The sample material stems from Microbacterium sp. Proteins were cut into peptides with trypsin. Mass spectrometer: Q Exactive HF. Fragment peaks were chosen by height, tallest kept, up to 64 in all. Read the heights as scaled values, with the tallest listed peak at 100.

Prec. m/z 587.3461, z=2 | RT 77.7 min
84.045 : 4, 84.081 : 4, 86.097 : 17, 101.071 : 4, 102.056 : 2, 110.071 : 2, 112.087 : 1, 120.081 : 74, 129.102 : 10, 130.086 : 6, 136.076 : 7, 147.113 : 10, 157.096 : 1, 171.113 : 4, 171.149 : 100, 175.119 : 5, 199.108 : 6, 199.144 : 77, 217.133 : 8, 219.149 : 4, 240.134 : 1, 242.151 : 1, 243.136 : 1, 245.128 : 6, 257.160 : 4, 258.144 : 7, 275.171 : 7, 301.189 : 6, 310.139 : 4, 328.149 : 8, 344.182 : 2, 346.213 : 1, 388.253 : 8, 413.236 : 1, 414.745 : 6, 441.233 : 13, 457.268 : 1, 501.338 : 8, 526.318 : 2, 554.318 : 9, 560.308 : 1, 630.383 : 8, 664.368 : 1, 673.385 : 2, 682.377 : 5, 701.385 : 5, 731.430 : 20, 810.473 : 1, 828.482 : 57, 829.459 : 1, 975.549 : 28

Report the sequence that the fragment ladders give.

Precursor: m/z 587.3461; charge: 2+; neutral mass: 1172.678 Da.

y series, C-terminal end first, starting from the mass of water plus a proton (19.018):
y1 147.113: +128.095 = K
y2 275.171: +128.058 = Q
y3 388.253: +113.082 = L/I
y4 501.338: +113.085 = L/I
y5 630.383: +129.045 = E
y6 731.430: +101.047 = T
y7 828.482: +97.052 = P
y8 975.549: +147.067 = F
Delta mass, final y ion to intact peptide (MH+): 198.14 = tentatively V + V

b series read N-terminus first; origin at a proton (1.007):
b2 199.144: +198.137 = tentatively V + V
b3 346.213: +147.069 = F

Partial sequence: <gap 198.137>FPTELLQK. Each L may be isoleucine.

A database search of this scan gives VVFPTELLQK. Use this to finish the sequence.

198.137: VV, 198.137 by calculation
Its calculated mass is 1172.681 Da, and the precursor gives 1172.678.

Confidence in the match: 99%
Annotated peaks: 84.045 immonium E-H2O; 84.081 immonium K-NH3; 86.097 immonium L/I; 101.071 immonium Q; 102.056 immonium E; 120.081 immonium F; 129.102 y1-H2O; 130.086 y1-NH3; 147.113 y1; 171.113 int(PT-CO); 171.149 a2; 199.108 int(PT); 199.144 b2; 217.133 int(FP-CO); 242.151 int(LQ); 243.136 int(EL); 245.128 int(FP); 257.160 y2-H2O; 258.144 y2-NH3; 275.171 y2; 310.139 int(PTE-H2O); 328.149 int(PTE); 344.182 int(TEL); 346.213 b3; 388.253 y3; 414.745 y7++; 441.233 int(PTEL); 457.268 int(TELL); 501.338 y4; 554.318 int(PTELL); 630.383 y5; 682.377 int(PTELLQ); 731.430 y6; 810.473 y7-H2O; 828.482 y7; 975.549 y8